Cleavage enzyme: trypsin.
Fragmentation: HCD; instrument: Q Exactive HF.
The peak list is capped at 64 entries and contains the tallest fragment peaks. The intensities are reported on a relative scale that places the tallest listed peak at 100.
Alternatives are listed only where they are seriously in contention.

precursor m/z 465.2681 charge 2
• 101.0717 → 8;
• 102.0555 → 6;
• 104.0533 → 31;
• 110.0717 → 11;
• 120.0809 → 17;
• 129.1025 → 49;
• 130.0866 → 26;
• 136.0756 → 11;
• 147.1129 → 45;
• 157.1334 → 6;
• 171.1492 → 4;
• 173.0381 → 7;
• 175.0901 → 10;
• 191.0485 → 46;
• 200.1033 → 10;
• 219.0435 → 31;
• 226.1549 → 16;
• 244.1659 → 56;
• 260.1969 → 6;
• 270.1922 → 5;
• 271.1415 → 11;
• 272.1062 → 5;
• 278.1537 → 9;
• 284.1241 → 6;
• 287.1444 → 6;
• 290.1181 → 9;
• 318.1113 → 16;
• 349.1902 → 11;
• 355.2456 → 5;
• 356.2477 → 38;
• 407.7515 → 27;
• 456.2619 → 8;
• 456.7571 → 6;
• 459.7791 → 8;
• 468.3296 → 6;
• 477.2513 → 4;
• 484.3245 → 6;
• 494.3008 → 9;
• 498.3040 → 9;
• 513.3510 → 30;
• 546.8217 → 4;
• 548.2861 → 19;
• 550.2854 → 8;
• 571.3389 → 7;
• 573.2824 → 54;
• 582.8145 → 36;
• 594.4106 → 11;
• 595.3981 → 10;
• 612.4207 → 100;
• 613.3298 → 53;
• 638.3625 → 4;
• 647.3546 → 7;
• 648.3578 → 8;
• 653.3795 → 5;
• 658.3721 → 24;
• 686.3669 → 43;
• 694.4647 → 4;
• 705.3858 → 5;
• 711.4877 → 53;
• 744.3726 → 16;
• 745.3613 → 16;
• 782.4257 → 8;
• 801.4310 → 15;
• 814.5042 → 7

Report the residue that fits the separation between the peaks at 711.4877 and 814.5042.
That is a gap of 103.0165, so it matches cysteine (C) (residue mass 103.0092).

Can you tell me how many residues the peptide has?
A total of 8 residues.

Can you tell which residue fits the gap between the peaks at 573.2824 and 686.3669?
That is a gap of 113.0845, so it matches leucine or isoleucine (L/I) (residue mass 113.0841).

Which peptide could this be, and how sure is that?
{"DCVVRIPK": "99%"}

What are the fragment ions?
612.4207 y5, 244.1659 y2, 573.2824 b5, 711.4877 y6, 129.1025 y1-H2O, 191.0485 a2, 147.1129 y1, 686.3669 b6, 356.2477 y6 2+, 219.0435 b2, 513.3510 y4, 407.7515 y7 2+, 130.0866 y1-NH3, 658.3721 a6, 318.1113 b3, 226.1549 y2-H2O, 595.3981 y5-NH3, 290.1181 a3, 456.2619 precursor-H2O 2+, 814.5042 y7, 468.3296 VVRI internal, 456.7571 precursor-NH3 2+, 287.1444 b5 2+, 355.2456 VVR internal, 270.1922 RI internal, 694.4647 y6-NH3

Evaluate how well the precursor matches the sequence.
That is an error of +5.6 ppm, since the calculated m/z is 465.2655.

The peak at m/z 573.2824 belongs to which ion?
mz=573.2824; ion=b5; description=the first 5 residues (DCVVR), charge 1+

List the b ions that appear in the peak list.
b2, b3, b5 and b6.

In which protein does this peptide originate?
ADP/ATP translocase 1 (Slc25a4, P48962), residues 56 to 63 (shared; other genes: 1).